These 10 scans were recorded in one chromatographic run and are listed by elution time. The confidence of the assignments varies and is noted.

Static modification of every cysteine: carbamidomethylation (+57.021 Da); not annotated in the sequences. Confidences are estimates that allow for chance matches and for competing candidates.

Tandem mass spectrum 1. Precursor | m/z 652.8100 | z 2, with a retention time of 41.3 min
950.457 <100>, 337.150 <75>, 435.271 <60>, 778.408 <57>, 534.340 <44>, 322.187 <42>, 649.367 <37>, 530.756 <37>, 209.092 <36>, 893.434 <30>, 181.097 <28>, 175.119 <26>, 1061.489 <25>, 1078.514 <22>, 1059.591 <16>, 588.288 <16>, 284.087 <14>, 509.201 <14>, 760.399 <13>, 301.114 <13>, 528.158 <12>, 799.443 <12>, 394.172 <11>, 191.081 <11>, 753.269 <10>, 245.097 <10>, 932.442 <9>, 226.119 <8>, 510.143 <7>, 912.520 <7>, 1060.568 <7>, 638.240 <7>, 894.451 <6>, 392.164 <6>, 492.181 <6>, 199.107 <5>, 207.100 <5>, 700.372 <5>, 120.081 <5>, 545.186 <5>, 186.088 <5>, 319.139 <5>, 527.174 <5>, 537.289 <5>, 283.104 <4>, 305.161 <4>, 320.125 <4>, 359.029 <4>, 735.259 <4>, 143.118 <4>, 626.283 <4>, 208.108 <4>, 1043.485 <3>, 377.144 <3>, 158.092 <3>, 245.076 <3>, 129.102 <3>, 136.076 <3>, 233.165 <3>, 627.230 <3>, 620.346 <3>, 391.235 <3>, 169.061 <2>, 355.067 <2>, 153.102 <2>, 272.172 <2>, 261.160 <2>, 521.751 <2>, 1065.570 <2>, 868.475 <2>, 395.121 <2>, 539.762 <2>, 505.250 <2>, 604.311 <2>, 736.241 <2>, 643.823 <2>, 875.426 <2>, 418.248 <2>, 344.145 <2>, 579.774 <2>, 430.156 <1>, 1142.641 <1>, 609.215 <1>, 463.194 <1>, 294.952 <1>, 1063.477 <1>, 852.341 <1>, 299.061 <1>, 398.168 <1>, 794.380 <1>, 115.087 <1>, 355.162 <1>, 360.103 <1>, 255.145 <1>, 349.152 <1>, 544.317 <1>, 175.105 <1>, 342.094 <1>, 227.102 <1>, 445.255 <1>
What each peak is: y1 = 175.119 | y2 = 322.187 | y3 = 435.271 | y4 = 534.340 | y5 = 649.367 | y6 = 778.408 | y7 = 893.434 | y8 = 950.457 | y9 = 1078.514 | y9^2+ = 539.762 | y10^2+ = 588.288 | b2 = 227.102 | b3 = 355.162 | y1-NH3 = 158.092 | y2-NH3 = 305.161 | y3-NH3 = 418.248 | y6-H2O = 760.399 | y7-H2O = 875.426 | y8-H2O = 932.442 | y9-NH3 = 1061.489 | y9-H2O^2+ = 530.756 | y10-NH3^2+ = 579.774 | b2-H2O = 209.092 | b3-H2O = 337.150 | b4-H2O = 394.172 | b5-H2O = 509.201 | b6-H2O = 638.240 | b7-H2O = 753.269 | b8-H2O = 852.341 | a2 = 199.107 | int. QG = 186.088 | int. PQ = 226.119 | int. LF-CO = 233.165 | int. DE = 245.076 | int. LF = 261.160 | int. QGD = 301.114 | int. DED-H2O = 342.094 | int. EDV = 344.145 | int. DED = 360.103 | int. PQGD = 398.168 | int. QGDE = 430.156 | F immonium = 120.081
Peptide: EPQGDEDVLFR - almost certain
Modifications: none
Chemical formula: C56H85N15O21
Theoretical neutral mass: 1303.6044 Da
Error: +0.8 ppm
Measured neutral mass: 1303.605 Da

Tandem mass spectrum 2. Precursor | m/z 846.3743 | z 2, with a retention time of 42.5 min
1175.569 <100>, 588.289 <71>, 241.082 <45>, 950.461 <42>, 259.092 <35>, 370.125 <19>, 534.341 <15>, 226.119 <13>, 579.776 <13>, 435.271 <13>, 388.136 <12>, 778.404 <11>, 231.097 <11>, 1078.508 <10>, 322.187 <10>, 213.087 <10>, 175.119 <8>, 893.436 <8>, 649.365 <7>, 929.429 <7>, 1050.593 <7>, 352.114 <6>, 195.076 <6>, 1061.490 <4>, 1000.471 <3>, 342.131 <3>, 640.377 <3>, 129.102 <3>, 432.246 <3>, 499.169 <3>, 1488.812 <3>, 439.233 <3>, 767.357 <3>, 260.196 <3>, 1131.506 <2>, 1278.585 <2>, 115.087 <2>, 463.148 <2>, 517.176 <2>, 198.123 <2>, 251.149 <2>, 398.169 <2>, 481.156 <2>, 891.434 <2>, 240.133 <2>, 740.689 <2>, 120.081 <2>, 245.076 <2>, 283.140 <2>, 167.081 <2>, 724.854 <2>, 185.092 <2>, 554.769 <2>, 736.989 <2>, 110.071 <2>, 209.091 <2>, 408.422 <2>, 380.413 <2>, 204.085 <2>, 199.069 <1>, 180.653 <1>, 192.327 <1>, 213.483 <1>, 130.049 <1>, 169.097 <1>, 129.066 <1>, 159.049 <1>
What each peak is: y1 = 175.119 | y2 = 322.187 | y3 = 435.271 | y4 = 534.341 | y5 = 649.365 | y6 = 778.404 | y7 = 893.436 | y8 = 950.461 | y9 = 1078.508 | y10 = 1175.569 | y10^2+ = 588.289 | b2 = 259.092 | b3 = 388.136 | b4 = 517.176 | y9-NH3 = 1061.490 | y10-NH3^2+ = 579.776 | b2-H2O = 241.082 | b3-H2O = 370.125 | b4-H2O = 499.169 | a2 = 231.097 | int. PQ-CO = 198.123 | int. PQ = 226.119 | int. DE = 245.076 | int. PQG = 283.140 | int. PQGD = 398.169 | F immonium = 120.081
Peptide: EEEEPQGDEDVLFR - almost certain
Modifications: none
Chemical formula: C71H106N18O30
Theoretical neutral mass: 1690.7322 Da
Error: +1.1 ppm
Measured neutral mass: 1690.734 Da

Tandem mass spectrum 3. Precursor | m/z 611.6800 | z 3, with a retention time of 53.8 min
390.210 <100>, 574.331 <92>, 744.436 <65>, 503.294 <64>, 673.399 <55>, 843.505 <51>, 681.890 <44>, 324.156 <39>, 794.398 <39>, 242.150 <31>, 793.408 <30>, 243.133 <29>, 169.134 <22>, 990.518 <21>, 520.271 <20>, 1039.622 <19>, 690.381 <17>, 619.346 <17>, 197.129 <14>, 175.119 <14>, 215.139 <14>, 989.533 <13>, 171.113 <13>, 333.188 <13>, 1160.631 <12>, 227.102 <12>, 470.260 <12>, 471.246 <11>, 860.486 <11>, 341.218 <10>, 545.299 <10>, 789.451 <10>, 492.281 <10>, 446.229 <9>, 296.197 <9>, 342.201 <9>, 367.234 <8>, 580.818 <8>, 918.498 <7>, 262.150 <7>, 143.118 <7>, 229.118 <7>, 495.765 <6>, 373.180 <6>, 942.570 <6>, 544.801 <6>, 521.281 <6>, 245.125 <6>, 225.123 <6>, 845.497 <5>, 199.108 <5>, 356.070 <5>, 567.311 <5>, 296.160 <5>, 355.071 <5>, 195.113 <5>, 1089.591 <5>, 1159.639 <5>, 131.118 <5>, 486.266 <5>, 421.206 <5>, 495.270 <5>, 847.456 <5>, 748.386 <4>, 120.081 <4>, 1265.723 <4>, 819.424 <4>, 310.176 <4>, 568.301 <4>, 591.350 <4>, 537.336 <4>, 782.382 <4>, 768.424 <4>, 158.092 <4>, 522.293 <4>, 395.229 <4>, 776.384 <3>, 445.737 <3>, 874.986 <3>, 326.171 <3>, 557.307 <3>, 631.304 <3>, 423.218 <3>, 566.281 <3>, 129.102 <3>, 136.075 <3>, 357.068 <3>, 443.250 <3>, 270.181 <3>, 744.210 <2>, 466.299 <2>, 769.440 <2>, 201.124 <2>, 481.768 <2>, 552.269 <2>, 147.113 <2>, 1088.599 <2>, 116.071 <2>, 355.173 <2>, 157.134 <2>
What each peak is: y1 = 175.119 | y2 = 262.150 | y3 = 333.188 | y4 = 390.210 | y5 = 503.294 | y6 = 574.331 | y7 = 673.399 | y8 = 744.436 | y9 = 843.505 | y10 = 942.570 | y11 = 1039.622 | y13 = 1265.723 | y14^2+ = 681.890 | b2 = 242.150 | b3 = 341.218 | b4 = 470.260 | b5 = 567.311 | b7 = 793.408 | b9 = 989.533 | b10 = 1088.599 | b11 = 1159.639 | y1-NH3 = 158.092 | y2-NH3 = 245.125 | y4-NH3 = 373.180 | y5-NH3 = 486.266 | y6-NH3 = 557.307 | b2-NH3 = 225.123 | b7-NH3 = 776.384 | int. VA-CO = 143.118 | int. PV-CO = 169.134 | int. VA = 171.113 | int. PP = 195.113 | int. PV = 197.129 | int. EP-CO = 199.108 | int. VE-CO = 201.124 | int. EP = 227.102 | int. VE = 229.118 | int. VVA = 270.181 | int. PVV = 296.197 | int. EPP = 324.156 | int. VEP = 326.171 | int. PVVA = 367.234 | int. PPEP = 421.206 | int. PVVAV = 466.299 | int. PEPVV = 522.293 | int. PVVAVA = 537.336 | int. PPEPVV = 619.346
Peptide: LQVEPPEPVVAVALGASR as its M+1 isotope - highly likely
Modifications: none
Chemical formula: C82H138N22O25
Theoretical neutral mass: 1831.0203 Da
Measured neutral mass: 1832.018 Da (M+1 peak)

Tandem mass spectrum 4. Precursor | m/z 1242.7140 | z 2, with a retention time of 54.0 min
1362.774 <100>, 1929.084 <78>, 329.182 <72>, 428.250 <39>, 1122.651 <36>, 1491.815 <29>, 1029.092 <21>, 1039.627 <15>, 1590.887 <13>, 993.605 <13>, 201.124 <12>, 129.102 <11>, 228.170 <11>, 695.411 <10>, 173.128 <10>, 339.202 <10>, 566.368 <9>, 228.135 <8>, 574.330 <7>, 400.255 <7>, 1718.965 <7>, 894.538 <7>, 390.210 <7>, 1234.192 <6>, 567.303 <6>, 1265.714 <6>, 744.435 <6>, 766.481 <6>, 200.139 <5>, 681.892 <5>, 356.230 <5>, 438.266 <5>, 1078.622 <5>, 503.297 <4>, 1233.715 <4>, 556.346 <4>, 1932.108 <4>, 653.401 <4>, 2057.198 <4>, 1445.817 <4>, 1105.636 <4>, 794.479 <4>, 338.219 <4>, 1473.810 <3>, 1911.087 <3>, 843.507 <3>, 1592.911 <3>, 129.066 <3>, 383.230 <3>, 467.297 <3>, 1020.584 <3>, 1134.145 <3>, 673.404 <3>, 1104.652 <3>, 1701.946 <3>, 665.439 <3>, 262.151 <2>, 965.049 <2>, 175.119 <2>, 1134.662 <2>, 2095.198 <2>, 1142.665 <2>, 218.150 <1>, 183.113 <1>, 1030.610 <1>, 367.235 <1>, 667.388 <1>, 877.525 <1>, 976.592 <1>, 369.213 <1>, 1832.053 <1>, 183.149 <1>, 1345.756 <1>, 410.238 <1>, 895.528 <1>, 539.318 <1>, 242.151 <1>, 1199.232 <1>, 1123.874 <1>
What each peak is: y1 = 175.119 | y2 = 262.151 | y4 = 390.210 | y5 = 503.297 | y6 = 574.330 | y7 = 673.404 | y8 = 744.435 | y9 = 843.507 | y11 = 1039.627 | y13 = 1265.714 | y14 = 1362.774 | y14^2+ = 681.892 | y15 = 1491.815 | y16 = 1590.887 | y17 = 1718.965 | y19 = 1929.084 | y19^2+ = 965.049 | y20 = 2057.198 | y20^2+ = 1029.092 | y21^2+ = 1078.622 | y22^2+ = 1142.665 | b2 = 201.124 | b3 = 329.182 | b4 = 428.250 | b5 = 556.346 | b6 = 653.401 | b7 = 766.481 | b8 = 894.538 | b9 = 993.605 | b10 = 1122.651 | b13 = 1445.817 | b18 = 1911.087 | b20 = 2095.198 | y14-NH3 = 1345.756 | y15-H2O = 1473.810 | y20-NH3^2+ = 1020.584 | y22-NH3^2+ = 1134.145 | b2-H2O = 183.113 | b4-H2O = 410.238 | b5-NH3 = 539.318 | b8-NH3 = 877.525 | b9-NH3 = 976.592 | b10-H2O = 1104.652 | b10-NH3 = 1105.636 | a2 = 173.128 | a4 = 400.255 | prec-H2O^2+ = 1233.715 | prec-NH3^2+ = 1234.192 | int. GA = 129.066 | int. QV-CO = 200.139 | int. QV = 228.135 | int. VK = 228.170 | int. LQ = 242.151 | int. PLQ = 339.202 | int. QVK = 356.230 | int. PVVA = 367.235 | int. KPLQ = 467.297
Peptide: SLQVKPLQVEPPEPVVAVALGASR - almost certain
Modifications: none
Chemical formula: C112H190N30O33
Theoretical neutral mass: 2483.4112 Da
Error: +0.9 ppm
Measured neutral mass: 2483.413 Da

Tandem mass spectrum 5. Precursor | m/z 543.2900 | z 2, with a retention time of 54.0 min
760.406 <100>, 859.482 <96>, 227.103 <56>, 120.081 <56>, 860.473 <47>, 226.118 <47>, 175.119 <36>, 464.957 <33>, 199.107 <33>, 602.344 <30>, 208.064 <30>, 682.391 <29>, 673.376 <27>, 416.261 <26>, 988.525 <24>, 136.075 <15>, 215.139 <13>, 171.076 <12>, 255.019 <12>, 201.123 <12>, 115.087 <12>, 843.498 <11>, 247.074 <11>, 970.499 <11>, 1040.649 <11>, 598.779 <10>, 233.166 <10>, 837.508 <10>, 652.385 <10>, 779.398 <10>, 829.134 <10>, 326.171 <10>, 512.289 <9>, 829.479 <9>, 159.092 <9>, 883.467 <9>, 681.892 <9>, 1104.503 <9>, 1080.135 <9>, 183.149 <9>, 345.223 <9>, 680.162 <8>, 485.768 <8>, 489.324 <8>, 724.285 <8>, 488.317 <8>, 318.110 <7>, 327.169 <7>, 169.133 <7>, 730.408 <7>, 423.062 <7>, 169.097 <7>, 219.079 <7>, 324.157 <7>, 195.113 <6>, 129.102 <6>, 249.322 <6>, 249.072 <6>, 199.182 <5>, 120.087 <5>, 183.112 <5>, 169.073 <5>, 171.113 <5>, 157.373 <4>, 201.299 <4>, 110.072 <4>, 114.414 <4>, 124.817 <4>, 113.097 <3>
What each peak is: y1 = 175.119 | y3 = 345.223 | y4 = 416.261 | y5 = 602.344 | y6 = 673.376 | y7 = 760.406 | y8 = 859.482 | y9 = 988.525 | b2 = 227.103 | b3 = 326.171 | y9-H2O = 970.499 | y9-H2O^2+ = 485.768 | a2 = 199.107 | int. GL = 171.113 | W immonium = 159.092
Peptide: PQ[+0.9840]VSAWAGLR - almost certain
Modifications: deamidation on Q2
Chemical formula: C49H76N14O14
Theoretical neutral mass: 1084.5665 Da
Error: -1.0 ppm
Measured neutral mass: 1084.565 Da

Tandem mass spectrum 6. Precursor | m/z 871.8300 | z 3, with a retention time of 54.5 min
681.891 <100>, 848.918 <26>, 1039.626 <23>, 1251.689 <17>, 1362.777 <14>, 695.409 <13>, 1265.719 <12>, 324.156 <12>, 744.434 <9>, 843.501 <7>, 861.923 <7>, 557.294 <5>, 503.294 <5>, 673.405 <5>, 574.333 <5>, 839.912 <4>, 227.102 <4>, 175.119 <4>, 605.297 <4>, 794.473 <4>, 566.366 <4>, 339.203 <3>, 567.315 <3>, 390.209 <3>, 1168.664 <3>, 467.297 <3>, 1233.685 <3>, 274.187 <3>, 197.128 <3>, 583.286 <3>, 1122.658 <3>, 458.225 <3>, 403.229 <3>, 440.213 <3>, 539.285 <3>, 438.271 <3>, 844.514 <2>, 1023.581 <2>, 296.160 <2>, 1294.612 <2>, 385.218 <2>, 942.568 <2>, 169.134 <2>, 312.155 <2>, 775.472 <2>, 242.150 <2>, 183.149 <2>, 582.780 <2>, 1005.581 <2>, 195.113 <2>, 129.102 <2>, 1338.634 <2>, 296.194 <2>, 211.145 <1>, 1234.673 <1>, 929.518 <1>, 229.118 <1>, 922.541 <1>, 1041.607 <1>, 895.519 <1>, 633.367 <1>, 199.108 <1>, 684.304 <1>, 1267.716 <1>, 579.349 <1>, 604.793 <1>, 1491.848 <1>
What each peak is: y1 = 175.119 | y4 = 390.209 | y5 = 503.294 | y6 = 574.333 | y7 = 673.405 | y8 = 744.434 | y9 = 843.501 | y10 = 942.568 | y11 = 1039.626 | y12 = 1168.664 | y13 = 1265.719 | y13^2+ = 633.367 | y14 = 1362.777 | y14^2+ = 681.891 | b4 = 458.225 | b5 = 557.294 | b8 = 895.519 | b9 = 1023.581 | b10 = 1122.658 | b11 = 1251.689 | b3-H2O = 312.155 | b4-H2O = 440.213 | b5-H2O = 539.285 | b9-H2O = 1005.581 | b11-H2O = 1233.685 | b11-NH3 = 1234.673 | int. PV-CO = 169.134 | int. PL-CO = 183.149 | int. PP = 195.113 | int. PV = 197.128 | int. EP-CO = 199.108 | int. PL = 211.145 | int. EP = 227.102 | int. VE = 229.118 | int. LQ = 242.150 | int. PVV = 296.194 | int. EPP = 324.156 | int. PLQ = 339.203 | int. PLQV = 438.271 | int. KPLQ = 467.297 | int. PLQVE = 567.315
Peptide: Q[+0.9840]SLQVKPLQVEPPEPVVAVALGASR - more likely than not; else QSLQ[+0.9840]VKPLQVEPPEPVVAVALGASR - less likely
Measured neutral mass: 2612.468 Da

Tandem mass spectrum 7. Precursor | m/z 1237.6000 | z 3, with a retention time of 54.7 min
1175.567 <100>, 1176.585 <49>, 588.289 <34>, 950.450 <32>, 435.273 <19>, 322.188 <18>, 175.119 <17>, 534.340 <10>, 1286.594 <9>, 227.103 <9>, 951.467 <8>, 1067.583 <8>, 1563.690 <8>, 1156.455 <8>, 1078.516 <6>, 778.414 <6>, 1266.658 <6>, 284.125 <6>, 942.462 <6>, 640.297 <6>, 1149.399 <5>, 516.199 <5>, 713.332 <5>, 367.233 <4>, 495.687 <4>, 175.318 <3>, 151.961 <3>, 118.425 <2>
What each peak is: y1 = 175.119 | y2 = 322.188 | y3 = 435.273 | y4 = 534.340 | y6 = 778.414 | y8 = 950.450 | y9 = 1078.516 | y10 = 1175.567 | y10^2+ = 588.289 | b11 = 1067.583 | b13 = 1266.658 | y11-H2O = 1286.594 | int. PE = 227.103 | int. GPE = 284.125
Peptide: LLVGGQELEGAQALGPEVQEEEEEPQGDEDVLFR as its M+1 isotope - highly likely
Modifications: none
Chemical formula: C159H249N41O61
Theoretical neutral mass: 3708.7643 Da
Measured neutral mass: 3709.778 Da (M+1 peak)

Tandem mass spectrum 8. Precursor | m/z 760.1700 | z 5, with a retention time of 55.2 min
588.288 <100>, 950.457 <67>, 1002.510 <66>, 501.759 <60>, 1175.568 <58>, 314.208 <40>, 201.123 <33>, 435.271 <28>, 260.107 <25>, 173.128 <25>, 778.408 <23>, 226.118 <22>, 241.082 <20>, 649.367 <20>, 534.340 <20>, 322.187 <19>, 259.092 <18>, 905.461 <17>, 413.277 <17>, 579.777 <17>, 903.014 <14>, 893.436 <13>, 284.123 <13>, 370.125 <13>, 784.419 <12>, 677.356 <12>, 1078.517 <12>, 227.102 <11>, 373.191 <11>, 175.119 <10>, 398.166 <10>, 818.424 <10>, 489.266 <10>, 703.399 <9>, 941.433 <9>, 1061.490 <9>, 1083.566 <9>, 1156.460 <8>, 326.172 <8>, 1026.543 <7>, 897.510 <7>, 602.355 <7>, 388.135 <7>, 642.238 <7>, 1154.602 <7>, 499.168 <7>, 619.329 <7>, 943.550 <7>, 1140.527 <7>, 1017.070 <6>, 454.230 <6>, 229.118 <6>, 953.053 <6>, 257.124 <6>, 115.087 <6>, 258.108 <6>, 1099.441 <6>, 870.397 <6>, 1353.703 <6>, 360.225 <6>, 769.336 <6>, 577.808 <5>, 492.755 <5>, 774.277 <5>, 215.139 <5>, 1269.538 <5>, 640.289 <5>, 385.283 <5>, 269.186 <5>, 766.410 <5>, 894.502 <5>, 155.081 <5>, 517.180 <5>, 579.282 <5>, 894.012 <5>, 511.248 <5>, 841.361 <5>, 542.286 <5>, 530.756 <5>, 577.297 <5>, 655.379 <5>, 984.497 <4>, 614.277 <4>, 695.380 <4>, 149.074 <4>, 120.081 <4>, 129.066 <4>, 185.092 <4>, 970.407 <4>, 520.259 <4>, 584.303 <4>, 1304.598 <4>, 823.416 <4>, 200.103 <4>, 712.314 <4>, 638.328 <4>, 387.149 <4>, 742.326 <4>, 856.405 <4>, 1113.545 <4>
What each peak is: y1 = 175.119 | y2 = 322.187 | y3 = 435.271 | y4 = 534.340 | y5 = 649.367 | y6 = 778.408 | y7 = 893.436 | y8 = 950.457 | y9 = 1078.517 | y10 = 1175.568 | y10^2+ = 588.288 | b2 = 201.123 | b3 = 314.208 | b4 = 413.277 | b7 = 655.379 | b8 = 784.419 | b9 = 897.510 | b10 = 1026.543 | b11 = 1083.566 | b12 = 1154.602 | b14 = 1353.703 | y9-NH3 = 1061.490 | y9-H2O^2+ = 530.756 | y10-H2O^2+ = 579.282 | y10-NH3^2+ = 579.777 | b8-H2O = 766.410 | a2 = 173.128 | a4 = 385.283 | int. GA = 129.066 | int. GP = 155.081 | int. AQ = 200.103 | int. PQ = 226.118 | int. PE = 227.102 | int. EV = 229.118 | int. EE-H2O = 241.082 | int. GAQ = 257.124 | int. QE = 258.108 | int. EE = 259.092 | int. GPE = 284.123 | int. PEV = 326.172 | int. VLF = 360.225 | int. EEE-H2O = 370.125 | int. QEE = 387.149 | int. EEE = 388.135 | int. PQGD = 398.166 | int. PEVQ = 454.230 | int. EEEE = 517.180 | int. PQGDED = 642.238 | int. PEVQEE = 712.314 | F immonium = 120.081
Peptide: SLLVGGQELEGAQALGPEVQEEEEEPQGDEDVLFR - almost certain
Modifications: none
Chemical formula: C162H254N42O63
Theoretical neutral mass: 3795.7963 Da
Error: +4.6 ppm
Measured neutral mass: 3795.814 Da

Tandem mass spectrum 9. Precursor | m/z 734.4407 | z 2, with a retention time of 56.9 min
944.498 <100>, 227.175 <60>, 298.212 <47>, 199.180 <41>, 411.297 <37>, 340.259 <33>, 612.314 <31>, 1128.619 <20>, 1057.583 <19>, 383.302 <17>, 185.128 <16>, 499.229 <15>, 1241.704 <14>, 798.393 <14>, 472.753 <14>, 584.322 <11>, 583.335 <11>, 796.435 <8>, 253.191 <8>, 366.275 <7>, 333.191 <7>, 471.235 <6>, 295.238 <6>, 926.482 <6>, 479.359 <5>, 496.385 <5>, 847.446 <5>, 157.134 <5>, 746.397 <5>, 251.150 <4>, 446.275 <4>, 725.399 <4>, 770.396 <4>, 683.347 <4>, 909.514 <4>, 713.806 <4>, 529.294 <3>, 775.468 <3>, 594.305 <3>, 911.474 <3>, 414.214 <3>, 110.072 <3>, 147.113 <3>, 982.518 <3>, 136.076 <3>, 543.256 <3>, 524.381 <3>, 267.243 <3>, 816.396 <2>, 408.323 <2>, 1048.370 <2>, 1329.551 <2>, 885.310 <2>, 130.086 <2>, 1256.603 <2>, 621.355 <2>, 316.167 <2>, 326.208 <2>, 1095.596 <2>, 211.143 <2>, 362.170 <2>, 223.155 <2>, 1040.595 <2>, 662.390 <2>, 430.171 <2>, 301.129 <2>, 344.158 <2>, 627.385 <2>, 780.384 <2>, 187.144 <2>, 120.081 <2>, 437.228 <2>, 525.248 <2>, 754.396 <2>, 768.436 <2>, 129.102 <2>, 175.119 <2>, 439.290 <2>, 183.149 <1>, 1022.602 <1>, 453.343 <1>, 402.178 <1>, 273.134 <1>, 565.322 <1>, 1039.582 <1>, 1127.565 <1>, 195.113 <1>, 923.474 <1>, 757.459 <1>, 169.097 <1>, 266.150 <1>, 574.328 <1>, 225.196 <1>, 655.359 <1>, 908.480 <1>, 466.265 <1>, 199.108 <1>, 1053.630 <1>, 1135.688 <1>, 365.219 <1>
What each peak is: y1 = 147.113 | y2 = 333.191 | y3 = 446.275 | y4 = 583.335 | y5 = 746.397 | y6 = 847.446 | y7 = 944.498 | y7^2+ = 472.753 | y8 = 1057.583 | y8^2+ = 529.294 | y9 = 1128.619 | y10 = 1241.704 | y10^2+ = 621.355 | b2 = 227.175 | b3 = 340.259 | b4 = 411.297 | b5 = 524.381 | b9 = 1022.602 | b10 = 1135.688 | y1-H2O = 129.102 | y1-NH3 = 130.086 | y2-NH3 = 316.167 | y4-H2O = 565.322 | y7-H2O = 926.482 | a2 = 199.180 | a4 = 383.302 | a5 = 496.385 | int. LA-CO = 157.134 | int. LP-CO = 183.149 | int. LA = 185.128 | int. PT = 199.108 | int. LP = 211.143 | int. HL-CO = 223.155 | int. HL = 251.150 | int. YH-CO = 273.134 | int. LLA = 298.212 | int. YH = 301.129 | int. PTY-H2O = 344.158 | int. PTY = 362.170 | int. TYH = 402.178 | int. YHL = 414.214 | int. HLW = 437.228 | int. PTYH = 499.229 | int. PTYHL = 612.314 | int. PTYHLW = 798.393 | H immonium = 110.072 | Y immonium = 136.076
Peptide: LLLALPTYHLWK - almost certain
Modifications: none
Chemical formula: C74H114N16O15
Theoretical neutral mass: 1466.8650 Da
Error: +1.3 ppm
Measured neutral mass: 1466.867 Da

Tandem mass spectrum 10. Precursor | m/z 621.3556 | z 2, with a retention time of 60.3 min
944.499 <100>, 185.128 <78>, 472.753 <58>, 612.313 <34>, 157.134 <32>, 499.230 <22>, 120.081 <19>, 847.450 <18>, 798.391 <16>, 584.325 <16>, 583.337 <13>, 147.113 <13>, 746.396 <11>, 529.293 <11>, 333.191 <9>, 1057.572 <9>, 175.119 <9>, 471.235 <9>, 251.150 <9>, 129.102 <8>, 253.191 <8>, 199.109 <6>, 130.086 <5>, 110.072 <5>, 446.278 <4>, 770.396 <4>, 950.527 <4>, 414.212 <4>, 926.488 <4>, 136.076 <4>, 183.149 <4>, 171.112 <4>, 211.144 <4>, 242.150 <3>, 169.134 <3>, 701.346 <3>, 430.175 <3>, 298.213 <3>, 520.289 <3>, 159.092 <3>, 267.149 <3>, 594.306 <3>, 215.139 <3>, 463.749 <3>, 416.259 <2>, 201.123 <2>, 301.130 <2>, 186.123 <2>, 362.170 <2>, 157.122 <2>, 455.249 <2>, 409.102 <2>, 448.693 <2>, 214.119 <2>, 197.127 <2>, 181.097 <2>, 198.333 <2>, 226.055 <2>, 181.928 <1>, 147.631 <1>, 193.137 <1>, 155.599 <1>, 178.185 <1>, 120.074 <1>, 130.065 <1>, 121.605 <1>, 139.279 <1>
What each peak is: y1 = 147.113 | y2 = 333.191 | y3 = 446.278 | y4 = 583.337 | y5 = 746.396 | y6 = 847.450 | y7 = 944.499 | y7^2+ = 472.753 | y8 = 1057.572 | y8^2+ = 529.293 | b2 = 185.128 | b3 = 298.213 | y1-H2O = 129.102 | y1-NH3 = 130.086 | y7-H2O = 926.488 | y7-H2O^2+ = 463.749 | y8-H2O^2+ = 520.289 | a2 = 157.134 | int. PT-CO = 171.112 | int. PT-H2O = 181.097 | int. LP-CO = 183.149 | int. PT = 199.109 | int. LP = 211.144 | int. HL = 251.150 | int. YH = 301.130 | int. PTY = 362.170 | int. YHL = 414.212 | int. PTYH = 499.230 | int. PTYHL = 612.313 | int. PTYHLW = 798.391 | H immonium = 110.072 | Y immonium = 136.076 | W immonium = 159.092
Peptide: LALPTYHLWK - almost certain
Modifications: none
Chemical formula: C62H92N14O13
Theoretical neutral mass: 1240.6968 Da
Error: -0.1 ppm
Measured neutral mass: 1240.697 Da

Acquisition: organism=Homo sapiens. The spectra were recorded with HCD fragmentation.